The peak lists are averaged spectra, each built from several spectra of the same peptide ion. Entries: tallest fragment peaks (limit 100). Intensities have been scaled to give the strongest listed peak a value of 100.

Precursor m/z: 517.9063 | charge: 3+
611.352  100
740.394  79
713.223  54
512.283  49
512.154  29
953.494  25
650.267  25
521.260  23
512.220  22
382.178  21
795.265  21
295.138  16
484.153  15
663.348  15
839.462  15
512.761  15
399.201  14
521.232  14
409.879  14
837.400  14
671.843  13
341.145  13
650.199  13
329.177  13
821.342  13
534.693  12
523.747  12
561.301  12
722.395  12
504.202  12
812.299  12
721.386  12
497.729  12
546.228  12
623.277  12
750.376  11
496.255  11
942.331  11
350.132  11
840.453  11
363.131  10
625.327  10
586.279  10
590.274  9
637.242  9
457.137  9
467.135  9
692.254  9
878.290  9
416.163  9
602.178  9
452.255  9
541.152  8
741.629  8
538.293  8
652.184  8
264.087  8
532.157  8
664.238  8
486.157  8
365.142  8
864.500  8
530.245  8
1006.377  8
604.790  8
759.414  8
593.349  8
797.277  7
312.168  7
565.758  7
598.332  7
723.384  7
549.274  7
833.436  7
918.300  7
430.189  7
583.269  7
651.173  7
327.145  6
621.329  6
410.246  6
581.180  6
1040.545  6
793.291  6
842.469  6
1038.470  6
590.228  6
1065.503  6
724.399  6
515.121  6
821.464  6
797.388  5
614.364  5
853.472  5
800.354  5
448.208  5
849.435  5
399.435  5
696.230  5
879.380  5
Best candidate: C[+57.0215]MGYSNVEVISHR (near certain)
Modified residues: carbamidomethylation on C1 | Chemical formula: C64H102N20O21S2 | Calculated mass: 1550.6970 Da | Share of listed intensity explained: 44% | Order not fixed by the main ion series: C1-Y4, H12-R13
Fragment annotation:
611.352: y5
740.394: y6
713.223: b6
512.283: y4
512.154: b4
953.494: y8
512.220: prec-17(3+)
382.178: y3-17
795.265: b7-17
295.138: y2-17
484.153: a4
839.462: y7
399.201: y3
722.395: y6-18
812.299: b7
840.453: y7 M+1
365.142: int(YSN)
593.349: y5-18
312.168: y2
723.384: y6-17
430.189: int(SNVE)
581.180: b5-18
1040.545: y9
724.399: y6-17 M+1
821.464: y7-18

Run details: Sample organism: Zea mays. Precursors were fragmented using CID.